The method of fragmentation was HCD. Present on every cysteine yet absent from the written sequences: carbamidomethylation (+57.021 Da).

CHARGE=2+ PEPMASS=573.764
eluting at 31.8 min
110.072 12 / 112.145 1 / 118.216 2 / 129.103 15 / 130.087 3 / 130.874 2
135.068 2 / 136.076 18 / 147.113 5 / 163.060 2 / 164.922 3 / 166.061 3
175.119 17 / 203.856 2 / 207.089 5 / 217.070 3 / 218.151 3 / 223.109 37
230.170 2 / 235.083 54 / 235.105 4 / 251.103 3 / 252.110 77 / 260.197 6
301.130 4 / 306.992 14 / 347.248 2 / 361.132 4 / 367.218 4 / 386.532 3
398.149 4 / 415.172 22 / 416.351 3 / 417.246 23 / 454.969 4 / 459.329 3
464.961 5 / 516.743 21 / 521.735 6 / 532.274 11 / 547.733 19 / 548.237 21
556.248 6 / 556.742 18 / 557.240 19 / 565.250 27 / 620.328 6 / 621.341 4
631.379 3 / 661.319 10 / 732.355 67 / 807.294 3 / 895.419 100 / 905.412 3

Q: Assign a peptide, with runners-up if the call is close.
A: NHYAEDLER
Certainty: 99%

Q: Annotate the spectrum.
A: {"110.072": "imm(H)", "136.076": "imm(Y)", "175.119": "y1", "235.083": "b2-NH3", "252.110": "b2", "301.130": "internal HY", "398.149": "b3-NH3", "415.172": "b3", "417.246": "y3", "516.743": "y8²⁺", "532.274": "y4", "565.250": "prec-NH3²⁺", "661.319": "y5", "732.355": "y6", "895.419": "y7"}

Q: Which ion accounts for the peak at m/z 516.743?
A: m/z 516.743 is labelled y8²⁺, which refers to the last 8 residues (HYAEDLER), charge 2+.